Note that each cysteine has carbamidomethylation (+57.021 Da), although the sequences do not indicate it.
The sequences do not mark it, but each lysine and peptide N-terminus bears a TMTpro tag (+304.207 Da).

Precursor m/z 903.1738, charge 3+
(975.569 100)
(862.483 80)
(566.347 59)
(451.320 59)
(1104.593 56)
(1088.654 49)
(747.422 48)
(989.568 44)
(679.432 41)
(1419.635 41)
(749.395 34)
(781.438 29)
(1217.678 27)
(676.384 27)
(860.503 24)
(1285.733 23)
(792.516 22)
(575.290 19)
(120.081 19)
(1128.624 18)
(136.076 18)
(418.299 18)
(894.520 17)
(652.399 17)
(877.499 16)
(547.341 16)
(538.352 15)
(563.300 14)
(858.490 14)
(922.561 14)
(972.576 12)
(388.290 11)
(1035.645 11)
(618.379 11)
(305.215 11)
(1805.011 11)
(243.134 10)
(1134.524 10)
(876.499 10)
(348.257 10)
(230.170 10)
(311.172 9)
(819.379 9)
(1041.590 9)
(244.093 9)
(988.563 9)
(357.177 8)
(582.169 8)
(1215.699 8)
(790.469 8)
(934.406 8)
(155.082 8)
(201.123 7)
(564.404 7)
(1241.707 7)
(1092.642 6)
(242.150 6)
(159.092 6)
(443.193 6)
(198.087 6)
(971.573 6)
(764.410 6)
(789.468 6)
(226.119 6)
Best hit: ESVELLLQSYISFIENSK, probability 0.99
Chemical formula: C111[13C]14H201N23[15N]4O38
Explained intensity: 45%
Backbone bonds with an ion: 12 of 17
Observed mass: 2706.500 Da
Order taken from the database: E1-E4, Q8-Y10
Assigned peaks: 120.081 [immonium F], 136.076 [immonium Y], 201.123 [internal IS], 242.150 [internal LQ], 243.134 [internal EL], 244.093 [internal EN], 305.215 [intact tag], 357.177 [internal IEN], 451.320 [y1], 538.352 [y2], 652.399 [y3], 749.395 [b4], 764.410 [y4-NH3], 781.438 [y4], 862.483 [b5], 877.499 [y5-NH3], 894.520 [y5], 975.569 [b6], 1041.590 [y6], 1088.654 [b7], 1128.624 [y7], 1241.707 [y8], 1285.733 [b9-H2O]

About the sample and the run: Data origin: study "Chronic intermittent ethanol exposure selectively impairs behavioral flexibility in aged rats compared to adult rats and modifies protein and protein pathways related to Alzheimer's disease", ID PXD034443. The sample under study is from Rattus norvegicus. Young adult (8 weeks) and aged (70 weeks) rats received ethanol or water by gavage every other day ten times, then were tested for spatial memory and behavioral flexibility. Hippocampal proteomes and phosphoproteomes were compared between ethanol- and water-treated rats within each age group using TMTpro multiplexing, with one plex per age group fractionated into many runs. Conditions of this sample: material: hippocampus; time: young adult (8 weeks old at start); tmt mix: ethanol gavage and water gavage rats; fraction: 17. The digest was prepared with trypsin. Mass spectrometer used: Q Exactive HF.